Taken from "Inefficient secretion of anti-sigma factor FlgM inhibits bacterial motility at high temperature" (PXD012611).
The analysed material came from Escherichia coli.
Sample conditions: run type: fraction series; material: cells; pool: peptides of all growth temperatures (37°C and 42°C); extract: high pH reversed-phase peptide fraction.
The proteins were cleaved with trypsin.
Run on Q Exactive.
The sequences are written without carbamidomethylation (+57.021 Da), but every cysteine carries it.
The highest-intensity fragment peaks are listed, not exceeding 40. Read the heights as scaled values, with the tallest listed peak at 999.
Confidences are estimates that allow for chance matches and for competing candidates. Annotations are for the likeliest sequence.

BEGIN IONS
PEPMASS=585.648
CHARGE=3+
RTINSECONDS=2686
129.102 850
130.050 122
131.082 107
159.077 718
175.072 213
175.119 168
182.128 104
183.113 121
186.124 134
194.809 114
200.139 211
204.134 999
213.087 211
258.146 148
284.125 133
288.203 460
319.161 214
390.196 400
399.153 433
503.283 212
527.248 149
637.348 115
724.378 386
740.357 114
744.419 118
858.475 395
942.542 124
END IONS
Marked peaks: 204.134 y2 | 129.102 y1-H2O | 159.077 b2 | 399.153 int PDAD | 390.196 y4 | 858.475 y8 | 319.161 y3 | 503.283 y5 | 213.087 int PD | 527.248 int PDADK | 186.124 y2-H2O | 284.125 int PDA | 744.419 y7 | 131.082 a2
Possible identities: {"TGIPDADKVNIQIADGK": 0.90}
Elemental formula: C75H127N21O27
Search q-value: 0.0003
Protein: Potassium binding protein Kbp (kbp, P0ADE6)
Residues: 38-54
Observed mass: 1753.922 Da
Residues whose order the peaks leave open: T1-G2, I3-V9, I11-Q12, G16-K17